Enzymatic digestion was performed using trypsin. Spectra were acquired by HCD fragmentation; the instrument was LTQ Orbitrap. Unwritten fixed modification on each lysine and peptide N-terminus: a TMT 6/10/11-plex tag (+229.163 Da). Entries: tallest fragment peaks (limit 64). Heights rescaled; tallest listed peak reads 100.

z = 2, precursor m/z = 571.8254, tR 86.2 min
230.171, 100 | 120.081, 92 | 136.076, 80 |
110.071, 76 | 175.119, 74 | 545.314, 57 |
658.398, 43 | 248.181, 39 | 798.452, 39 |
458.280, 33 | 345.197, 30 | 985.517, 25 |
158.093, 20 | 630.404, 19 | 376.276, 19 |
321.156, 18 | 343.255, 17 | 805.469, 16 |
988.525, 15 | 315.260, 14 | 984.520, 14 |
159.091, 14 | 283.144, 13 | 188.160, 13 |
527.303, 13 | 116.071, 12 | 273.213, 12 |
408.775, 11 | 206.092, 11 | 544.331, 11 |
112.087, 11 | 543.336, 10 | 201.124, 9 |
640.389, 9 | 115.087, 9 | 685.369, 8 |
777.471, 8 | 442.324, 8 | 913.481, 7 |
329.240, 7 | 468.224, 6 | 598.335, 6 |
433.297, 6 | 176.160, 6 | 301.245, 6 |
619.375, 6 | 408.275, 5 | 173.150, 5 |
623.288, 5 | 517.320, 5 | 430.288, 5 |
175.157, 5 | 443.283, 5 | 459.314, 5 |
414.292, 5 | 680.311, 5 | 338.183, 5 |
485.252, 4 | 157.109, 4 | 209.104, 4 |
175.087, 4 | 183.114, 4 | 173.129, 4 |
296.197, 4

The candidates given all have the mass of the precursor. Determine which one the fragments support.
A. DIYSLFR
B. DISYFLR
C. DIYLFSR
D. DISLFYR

DISLFYR, option D. In terms of matched b and y ions, the counts are 5 for A, 7 for B, 5 for C and 11 for D.

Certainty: 99%
Marked peaks: y1 175.12; y2 338.18; y3 485.25; y4 598.34; y5 685.37; y6 798.45; b1 345.20; b2 458.28; b3 545.31; b4 658.40; b5 805.47; y1-18 157.11; y1-17 158.09; y2-17 321.16; y3-17 468.22; b3-18 527.30; b4-18 640.39; a2 430.29; a3 517.32; a4 630.40; a5 777.47; internal-IS-28 173.13; internal-IS-18 183.11; internal-IS 201.12; imm. R-17 112.09; imm. F 120.08; imm. Y 136.08; whole tag 230.17